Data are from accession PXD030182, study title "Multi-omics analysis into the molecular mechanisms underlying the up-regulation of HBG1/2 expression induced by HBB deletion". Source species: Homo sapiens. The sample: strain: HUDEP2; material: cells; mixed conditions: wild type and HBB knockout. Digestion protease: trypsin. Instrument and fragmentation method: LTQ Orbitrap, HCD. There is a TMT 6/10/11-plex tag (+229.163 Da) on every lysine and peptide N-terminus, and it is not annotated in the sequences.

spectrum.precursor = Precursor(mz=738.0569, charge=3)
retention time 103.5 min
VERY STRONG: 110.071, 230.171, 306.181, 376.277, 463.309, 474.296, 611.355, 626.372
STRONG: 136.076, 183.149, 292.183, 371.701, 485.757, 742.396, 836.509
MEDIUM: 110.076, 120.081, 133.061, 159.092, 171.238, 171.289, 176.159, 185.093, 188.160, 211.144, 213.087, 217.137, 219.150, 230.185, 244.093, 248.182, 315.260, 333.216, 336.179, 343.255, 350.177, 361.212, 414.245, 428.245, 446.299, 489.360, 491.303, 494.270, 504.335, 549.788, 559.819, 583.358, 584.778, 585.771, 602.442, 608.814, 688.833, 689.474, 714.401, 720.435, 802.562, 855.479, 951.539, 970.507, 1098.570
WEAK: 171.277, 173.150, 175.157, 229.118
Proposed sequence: MLHMIDQYDPLYSK
Assignment confidence: 99%
Lower-ranked matches: none
Modified residues: only the fixed ones; Chemical formula: C95[13C]8H160N20[15N]2O27S2; Theoretical neutral mass: 2211.1474 Da; Backbone bonds with an ion: 12 of 13; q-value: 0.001; From protein: Volume-regulated anion channel subunit LRRC8C (LRRC8C, Q8TDW0); Species: Homo sapiens; Cleavage: one end was not made by the enzyme; Order not fixed by the main ion series: P10-L11
Assigned peaks: 110.071 [imm. H], 136.076 [imm. Y], 183.149 [internal PL-CO], 185.093 [internal DP-CO], 211.144 [internal PL], 213.087 [internal DP], 229.118 [internal ID], 230.171 [whole tag], 244.093 [internal DQ], 306.181 [b3²⁺], 333.216 [a1], 361.212 [b1], 371.701 [b4²⁺], 376.277 [y1], 428.245 [b5²⁺], 446.299 [a2], 463.309 [y2], 474.296 [b2], 485.757 [b6²⁺], 549.788 [b7²⁺], 583.358 [a3], 611.355 [b3], 626.372 [y3], 688.833 [b9²⁺], 714.401 [a4], 742.396 [b4], 836.509 [y5], 855.479 [b5], 951.539 [y6], 970.507 [b6], 1098.570 [b7]